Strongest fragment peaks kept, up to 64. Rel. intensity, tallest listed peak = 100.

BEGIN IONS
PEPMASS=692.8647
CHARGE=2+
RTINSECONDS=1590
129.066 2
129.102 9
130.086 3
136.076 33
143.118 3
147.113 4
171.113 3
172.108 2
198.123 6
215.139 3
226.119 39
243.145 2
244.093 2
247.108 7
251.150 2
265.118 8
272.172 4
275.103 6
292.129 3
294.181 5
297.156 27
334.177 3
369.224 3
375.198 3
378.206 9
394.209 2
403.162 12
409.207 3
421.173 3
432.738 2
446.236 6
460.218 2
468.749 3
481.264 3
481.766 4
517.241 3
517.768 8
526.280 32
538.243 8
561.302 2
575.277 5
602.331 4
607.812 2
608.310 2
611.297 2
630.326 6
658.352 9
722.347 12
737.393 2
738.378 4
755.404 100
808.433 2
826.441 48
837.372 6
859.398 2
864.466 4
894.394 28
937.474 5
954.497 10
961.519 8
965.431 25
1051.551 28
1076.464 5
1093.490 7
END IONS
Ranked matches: {"LGYPQAPPSGLER": "almost certain"}
Molecular formula: C62H97N17O19 | Calculated monoisotopic mass: 1383.7147 Da | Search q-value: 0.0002 | Organism: Homo sapiens | Stretches of unproven order: L1-G2, S9-R13
Peak annotations: {"immonium Y": 136.08, "a2": 143.12, "b2": 171.11, "internal-PQ-CO": 198.12, "internal-PQ": 226.12, "internal-PQA": 297.16, "b3": 334.18, "y7²⁺": 378.21, "internal-PQAP": 394.21, "internal-YPQA": 460.22, "y9-H2O²⁺": 468.75, "y10-NH3²⁺": 517.77, "y10²⁺": 526.28, "y5": 561.30, "a6": 602.33, "y11²⁺": 607.81, "y11²⁺ isotope": 608.31, "b6": 630.33, "y6": 658.35, "y7-H2O": 737.39, "y7-NH3": 738.38, "y7": 755.40, "y8-H2O": 808.43, "y8": 826.44, "y9-NH3": 937.47, "y9": 954.50, "y10": 1051.55}
Likely also present: EYQAGDFEAAER [z=2] - y3 375.20, b3 421.17, y4 446.24, y5 575.28, y6 722.35, y7 837.37, y8 894.39, y9 965.43, y10 1093.49

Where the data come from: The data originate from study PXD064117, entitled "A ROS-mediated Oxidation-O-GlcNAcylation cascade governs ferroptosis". The specimen is from Homo sapiens. The peptides come from proteins digested with trypsin. Instrument = Orbitrap Fusion Lumos; fragmentation = HCD.